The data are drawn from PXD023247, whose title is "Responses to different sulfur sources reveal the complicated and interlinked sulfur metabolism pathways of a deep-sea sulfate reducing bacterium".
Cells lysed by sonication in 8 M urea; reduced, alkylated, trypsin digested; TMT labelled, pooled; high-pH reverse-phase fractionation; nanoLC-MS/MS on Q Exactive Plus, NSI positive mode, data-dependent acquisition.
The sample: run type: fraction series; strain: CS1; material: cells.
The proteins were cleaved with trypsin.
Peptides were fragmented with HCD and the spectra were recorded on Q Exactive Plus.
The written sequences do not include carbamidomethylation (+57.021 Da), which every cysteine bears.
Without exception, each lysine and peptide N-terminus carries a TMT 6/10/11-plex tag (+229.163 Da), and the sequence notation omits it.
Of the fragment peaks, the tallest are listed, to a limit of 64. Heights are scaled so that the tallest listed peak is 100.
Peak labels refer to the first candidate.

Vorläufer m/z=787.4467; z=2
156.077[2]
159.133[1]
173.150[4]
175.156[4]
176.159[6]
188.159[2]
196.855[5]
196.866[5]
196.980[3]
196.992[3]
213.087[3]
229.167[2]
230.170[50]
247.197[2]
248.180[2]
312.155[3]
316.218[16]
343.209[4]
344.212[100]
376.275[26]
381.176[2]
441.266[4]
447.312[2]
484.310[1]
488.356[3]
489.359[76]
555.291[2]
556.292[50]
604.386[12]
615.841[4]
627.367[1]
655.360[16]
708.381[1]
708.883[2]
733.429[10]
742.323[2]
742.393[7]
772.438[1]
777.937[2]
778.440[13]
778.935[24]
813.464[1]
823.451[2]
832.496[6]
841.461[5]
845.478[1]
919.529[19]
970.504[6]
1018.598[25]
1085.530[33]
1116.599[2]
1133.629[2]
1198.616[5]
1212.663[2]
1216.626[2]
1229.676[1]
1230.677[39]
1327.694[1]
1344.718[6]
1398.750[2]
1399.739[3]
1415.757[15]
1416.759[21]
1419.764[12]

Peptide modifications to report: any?
No.

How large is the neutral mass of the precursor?
The expression (m/z − 1.00728) × 2 evaluates to 1572.879 Da.

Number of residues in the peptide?
Length: 10 residues.

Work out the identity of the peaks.
m/z 344.212: b1
m/z 489.359: y2
m/z 230.170: intact tag
m/z 556.292: b3
m/z 1230.677: y9
m/z 1085.530: b8
m/z 376.275: y1
m/z 1018.598: y7
m/z 778.935: prec-NH3^2
m/z 919.529: y6
m/z 316.218: a1
m/z 655.360: b4
m/z 778.440: prec-H2O^2
m/z 604.386: y3
m/z 733.429: y4
m/z 742.393: b5
m/z 832.496: y5
m/z 970.504: b7
m/z 1198.616: b9
m/z 841.461: b6
m/z 615.841: y9^2
m/z 441.266: b2
m/z 312.155: internal PDV
m/z 213.087: internal PD
m/z 1133.629: y8
m/z 823.451: b6-H2O
m/z 1116.599: y8-NH3
m/z 1212.663: y9-H2O
m/z 627.367: a4
m/z 813.464: a6

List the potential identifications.
  NPDVSVEDLK	near certain, 99%

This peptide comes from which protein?
Periplasmic chaperone PpiD (DQK91_00200, A0A6P1ZM27), residues 69 to 78.

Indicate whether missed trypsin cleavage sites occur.
The peptide contains none.

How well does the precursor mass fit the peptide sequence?
A theoretical m/z of 787.4455 puts the error at +1.5 ppm.